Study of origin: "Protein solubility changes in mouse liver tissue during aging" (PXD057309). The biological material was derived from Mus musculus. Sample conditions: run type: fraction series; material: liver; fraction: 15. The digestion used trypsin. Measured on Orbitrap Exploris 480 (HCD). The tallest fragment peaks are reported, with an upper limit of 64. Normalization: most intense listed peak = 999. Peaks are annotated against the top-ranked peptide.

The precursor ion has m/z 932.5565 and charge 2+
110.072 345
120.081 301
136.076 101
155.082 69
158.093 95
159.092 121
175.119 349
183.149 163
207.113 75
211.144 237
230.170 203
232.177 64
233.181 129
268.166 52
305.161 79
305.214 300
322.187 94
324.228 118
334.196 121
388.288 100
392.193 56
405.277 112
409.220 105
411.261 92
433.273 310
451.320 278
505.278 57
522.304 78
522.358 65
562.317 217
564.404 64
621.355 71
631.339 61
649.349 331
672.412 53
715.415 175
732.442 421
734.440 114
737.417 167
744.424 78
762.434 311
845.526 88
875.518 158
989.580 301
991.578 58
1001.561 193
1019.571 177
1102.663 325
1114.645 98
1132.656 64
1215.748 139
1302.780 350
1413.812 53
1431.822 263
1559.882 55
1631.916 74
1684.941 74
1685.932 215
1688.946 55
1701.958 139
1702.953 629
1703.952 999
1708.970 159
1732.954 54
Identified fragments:
175.119  y1
322.187  y2
409.220  y3
522.304  y4
732.442  y6
845.526  y7
989.580  y9
1102.663  y10
1215.748  y11
1302.780  y12
1431.822  y13
433.273  b1
562.317  b2
649.349  b3
762.434  b4
875.518  b5
1019.571  b7
1132.656  b8
158.093  y1-NH3
305.161  y2-NH3
392.193  y3-NH3
505.278  y4-NH3
715.415  y6-NH3
1413.812  y13-H2O
631.339  b3-H2O
744.424  b4-H2O
1001.561  b7-H2O
1114.645  b8-H2O
405.277  a1
621.355  a3
734.440  a4
991.578  a7
183.149  internal-IP-CO
211.144  internal-IP
324.228  internal-IPL
411.261  internal-SIPL
120.081  imm F
305.214  intact tag
Peptide candidates:
#1 [TMTpro]-QESILGSIPLLSFR (confidence 0.90)
PTMs: a TMTpro tag on the N-terminus
Elemental formula: C79[13C]7H143N19[15N]2O24
Theoretical neutral mass: 1863.0790 Da
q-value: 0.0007
Source protein: Pleckstrin homology domain-containing family A member 6 (Plekha6, Q7TQG1)
Location: 97-110
Taxon: Mus musculus
Observed mass: 1863.098 Da
Stretches of unproven order: G6-S7, P9-L10